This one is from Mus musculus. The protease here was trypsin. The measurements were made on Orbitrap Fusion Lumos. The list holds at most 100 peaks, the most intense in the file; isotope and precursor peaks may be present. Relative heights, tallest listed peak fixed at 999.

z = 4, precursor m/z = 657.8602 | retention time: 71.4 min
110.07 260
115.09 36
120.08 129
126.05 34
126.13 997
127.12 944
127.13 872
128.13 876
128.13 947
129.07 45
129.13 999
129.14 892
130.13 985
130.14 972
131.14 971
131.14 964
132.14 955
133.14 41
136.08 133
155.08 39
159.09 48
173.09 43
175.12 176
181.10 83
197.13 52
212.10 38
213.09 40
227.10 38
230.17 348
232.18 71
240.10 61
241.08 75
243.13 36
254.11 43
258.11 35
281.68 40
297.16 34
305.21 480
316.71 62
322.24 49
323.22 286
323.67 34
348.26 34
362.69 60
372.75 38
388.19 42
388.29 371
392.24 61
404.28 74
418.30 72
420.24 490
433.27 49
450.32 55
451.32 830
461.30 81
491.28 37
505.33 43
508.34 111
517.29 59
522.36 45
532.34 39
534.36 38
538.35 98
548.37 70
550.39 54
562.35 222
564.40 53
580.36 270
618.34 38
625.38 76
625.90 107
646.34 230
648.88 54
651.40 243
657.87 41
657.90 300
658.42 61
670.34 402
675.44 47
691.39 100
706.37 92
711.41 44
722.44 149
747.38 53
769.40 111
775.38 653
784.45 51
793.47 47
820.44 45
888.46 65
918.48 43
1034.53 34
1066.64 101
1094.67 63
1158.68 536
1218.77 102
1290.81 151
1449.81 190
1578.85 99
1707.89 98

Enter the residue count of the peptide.
Number of residues: 15.

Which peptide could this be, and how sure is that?
(tmtpro)-DPEEIEK(tmtpro)EEQAAAEK(tmtpro) [high, 99%]

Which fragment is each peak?
126.13 = reporter | 127.12 = reporter | 127.13 = reporter | 128.13 = reporter | 128.13 = reporter | 129.13 = reporter | 129.14 = reporter | 130.13 = reporter | 130.14 = reporter | 131.14 = reporter | 131.14 = reporter | 132.14 = reporter | 133.14 = reporter | 281.68 = y(2)-H2O(2+) | 305.21 = whole tag | 392.24 = a(1) | 420.24 = b(1) | 451.32 = y(1) | 517.29 = b(2) | 562.35 = y(2)-H2O | 580.36 = y(2) | 618.34 = a(3) | 646.34 = b(3) | 651.40 = y(3) | 675.44 = internal IEK(tmtpro) | 691.39 = internal EK(tmtpro)E | 722.44 = y(4) | 747.38 = a(4) | 775.38 = b(4) | 793.47 = y(5) | 820.44 = internal EK(tmtpro)EE | 888.46 = b(5) | 918.48 = b(10)(2+) | 1449.81 = b(7) | 1578.85 = b(8) | 1707.89 = b(9)

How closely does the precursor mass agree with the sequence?
The calculated m/z is 657.8601, so the error is +0.2 ppm.

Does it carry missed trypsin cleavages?
Missed cleavages: 1; C-terminal to K7.